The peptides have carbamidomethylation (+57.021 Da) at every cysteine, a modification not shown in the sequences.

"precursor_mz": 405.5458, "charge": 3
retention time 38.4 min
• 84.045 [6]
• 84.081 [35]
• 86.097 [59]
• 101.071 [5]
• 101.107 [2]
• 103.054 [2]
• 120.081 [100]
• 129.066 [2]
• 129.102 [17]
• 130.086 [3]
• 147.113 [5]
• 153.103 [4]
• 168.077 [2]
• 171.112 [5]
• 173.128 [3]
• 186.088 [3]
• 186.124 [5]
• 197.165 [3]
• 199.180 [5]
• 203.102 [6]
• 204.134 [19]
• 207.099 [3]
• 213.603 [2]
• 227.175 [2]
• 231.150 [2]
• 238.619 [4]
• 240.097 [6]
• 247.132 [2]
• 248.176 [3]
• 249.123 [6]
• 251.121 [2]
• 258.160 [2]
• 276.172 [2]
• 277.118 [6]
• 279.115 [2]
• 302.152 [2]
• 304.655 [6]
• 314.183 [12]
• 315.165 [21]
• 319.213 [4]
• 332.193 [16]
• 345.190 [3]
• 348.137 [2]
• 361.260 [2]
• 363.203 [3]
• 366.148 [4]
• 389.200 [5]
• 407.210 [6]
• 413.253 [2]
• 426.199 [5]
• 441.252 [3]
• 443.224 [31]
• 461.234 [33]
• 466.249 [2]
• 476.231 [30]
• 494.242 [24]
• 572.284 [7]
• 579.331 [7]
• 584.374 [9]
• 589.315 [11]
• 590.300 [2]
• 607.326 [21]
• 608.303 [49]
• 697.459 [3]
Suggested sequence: KFMSLFEQGK
Confidence: 0.99
Modified residues: none
Molecular formula: C56H87N13O15S
Theoretical neutral mass: 1213.6165 Da
Explained intensity: 86%
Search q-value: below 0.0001
Source protein: Glutamine synthetase (SMACR_07837, A0A8S8ZSJ5)
Location: 475-484
Neutral mass: 1213.616 Da
Stretches of unproven order: K1-F2
Assignments:
84.045  immonium E-H2O
84.081  immonium K-NH3
86.097  immonium L/I
101.071  immonium Q
101.107  a1
120.081  immonium F
129.102  y1-H2O
130.086  y1-NH3
147.113  y1
186.088  internal QG
186.124  y2-H2O
204.134  y2
238.619  b4-H2O^2+
248.176  a2
249.123  internal FE-CO
251.121  internal FM-CO
258.160  b2-H2O
276.172  b2
277.118  internal FE
279.115  internal FM
304.655  y5^2+
314.183  y3-H2O
315.165  y3-NH3
332.193  y3
348.137  internal FMS-H2O
366.148  internal FMS
389.200  b3-H2O
407.210  b3
443.224  y4-H2O
461.234  y4
466.249  a4
476.231  b4-H2O
494.242  b4
579.331  a5
589.315  b5-H2O
590.300  b5-NH3
607.326  b5
608.303  y5

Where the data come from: Sampled organism(s): Sordaria macrospora. Recorded for this sample: strain: R19027 (wild type); genotype: wild type; genome: PRJNA391581; material: mycelium; time: 7 days; medium: BMM liquid medium; method: trypsin digestion, pH 8. Protein digestion was performed with trypsin.